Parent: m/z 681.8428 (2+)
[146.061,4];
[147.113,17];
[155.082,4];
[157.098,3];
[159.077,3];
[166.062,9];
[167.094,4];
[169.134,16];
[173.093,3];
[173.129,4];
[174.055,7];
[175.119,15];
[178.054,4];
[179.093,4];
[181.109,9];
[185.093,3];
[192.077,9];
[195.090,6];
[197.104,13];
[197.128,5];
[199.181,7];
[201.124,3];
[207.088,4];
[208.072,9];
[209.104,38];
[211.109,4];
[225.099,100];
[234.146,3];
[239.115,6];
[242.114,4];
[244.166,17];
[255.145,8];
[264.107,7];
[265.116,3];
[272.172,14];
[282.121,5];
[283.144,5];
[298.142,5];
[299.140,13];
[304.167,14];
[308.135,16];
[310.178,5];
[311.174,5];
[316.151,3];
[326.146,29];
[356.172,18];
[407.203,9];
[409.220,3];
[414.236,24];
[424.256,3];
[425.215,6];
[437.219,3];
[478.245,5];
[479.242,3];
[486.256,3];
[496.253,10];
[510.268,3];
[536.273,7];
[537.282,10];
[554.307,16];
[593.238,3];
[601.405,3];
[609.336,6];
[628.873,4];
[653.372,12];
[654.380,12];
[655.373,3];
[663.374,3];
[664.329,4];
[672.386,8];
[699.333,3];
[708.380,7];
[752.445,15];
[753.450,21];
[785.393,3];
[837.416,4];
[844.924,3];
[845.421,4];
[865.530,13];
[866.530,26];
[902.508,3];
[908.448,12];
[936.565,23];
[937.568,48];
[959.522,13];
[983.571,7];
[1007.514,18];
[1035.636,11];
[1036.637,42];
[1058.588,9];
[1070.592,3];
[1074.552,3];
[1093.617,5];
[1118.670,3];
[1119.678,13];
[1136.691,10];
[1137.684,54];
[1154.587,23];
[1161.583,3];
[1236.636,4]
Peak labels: 175.119 is y1 | 837.416 is y7 | 908.448 is y8 | 1007.514 is y9 | 1154.587 is y10 | 209.104 is b2 | 356.172 is b3 | 181.109 is a2
Interpretation: AHFVAEGEVTFR, probability 0.90
Modifications: none | Formula: C62H91N17O18 | Mass error: -1.3 ppm | Matched intensity: 13% | Bond coverage: 5 of 11 | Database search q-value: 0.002 | From protein: Endoplasmin-like protein (101743498, H9U396) | Protein positions: 379-390 | Observed mass: 1361.671 Da | Order not shown by the fragments: A1-H2, E6-F11
Looks chimeric with: SHTVALVVPNAPR, 2+, precursor 680.89. Ions: 225.099 is b2 | 272.172 is y2 | 326.146 is b3 | 425.215 is b4 | 496.253 is b5 | 554.307 is y5 | 609.336 is b6 | 653.372 is y6 | 752.445 is y7 | 865.530 is y8 | 936.565 is y9 | 1035.636 is y10

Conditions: Species of origin: Bombyx mori. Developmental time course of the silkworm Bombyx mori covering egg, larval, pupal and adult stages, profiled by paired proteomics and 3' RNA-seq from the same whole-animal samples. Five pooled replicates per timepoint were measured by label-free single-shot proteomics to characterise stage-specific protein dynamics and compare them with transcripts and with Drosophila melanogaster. Conditions of this sample: material: whole animal; time: egg, freshly laid (white); stage: egg. Protease used: trypsin. Acquisition details: instrument Orbitrap Exploris 480, fragmentation HCD.